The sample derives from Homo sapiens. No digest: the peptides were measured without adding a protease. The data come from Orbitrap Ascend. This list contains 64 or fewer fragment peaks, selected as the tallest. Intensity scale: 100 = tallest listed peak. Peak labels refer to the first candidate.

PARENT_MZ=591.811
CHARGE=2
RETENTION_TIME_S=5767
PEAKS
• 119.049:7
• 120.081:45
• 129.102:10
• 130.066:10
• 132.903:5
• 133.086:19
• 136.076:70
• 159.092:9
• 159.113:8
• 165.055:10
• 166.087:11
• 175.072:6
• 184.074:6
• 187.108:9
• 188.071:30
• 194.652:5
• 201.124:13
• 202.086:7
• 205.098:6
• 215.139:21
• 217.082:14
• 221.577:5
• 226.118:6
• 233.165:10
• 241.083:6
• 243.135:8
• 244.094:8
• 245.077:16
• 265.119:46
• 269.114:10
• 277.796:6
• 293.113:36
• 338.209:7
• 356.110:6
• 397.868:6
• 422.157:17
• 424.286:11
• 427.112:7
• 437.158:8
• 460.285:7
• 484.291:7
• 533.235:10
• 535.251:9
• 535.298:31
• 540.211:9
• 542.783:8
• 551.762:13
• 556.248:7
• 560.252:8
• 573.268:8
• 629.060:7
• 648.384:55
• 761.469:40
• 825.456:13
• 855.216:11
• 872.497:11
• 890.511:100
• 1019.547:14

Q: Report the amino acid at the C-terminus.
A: Phenylalanine, symbol F.

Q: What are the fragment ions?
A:
166.087 y(1) +F
535.298 y(4) +NRV
648.384 y(5) +L
761.469 y(6) +L
890.511 y(7) +E
1019.547 y(8) +E
293.113 b(2) +YE
422.157 b(3) +E
872.497 y(7)-H2O
265.119 a(2)
215.139 internal EL-CO
243.135 internal EL
120.081 imm(F)
136.076 imm(Y)

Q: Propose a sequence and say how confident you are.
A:
#1 YEELLNRVF (very high)

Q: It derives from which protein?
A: Eukaryotic translation initiation factor 2 subunit 2 (EIF2S2, P20042), residues 176 to 184.

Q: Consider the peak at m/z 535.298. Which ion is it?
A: m/z 535.298: y(4), the last 4 residues (NRVF), charge 1+.

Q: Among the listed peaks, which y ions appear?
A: y1, y4, y5, y6, y7 and y8.

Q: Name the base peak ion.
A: Ion y(7) is the peak at m/z 890.511: the last 7 residues (ELLNRVF), charge 1+.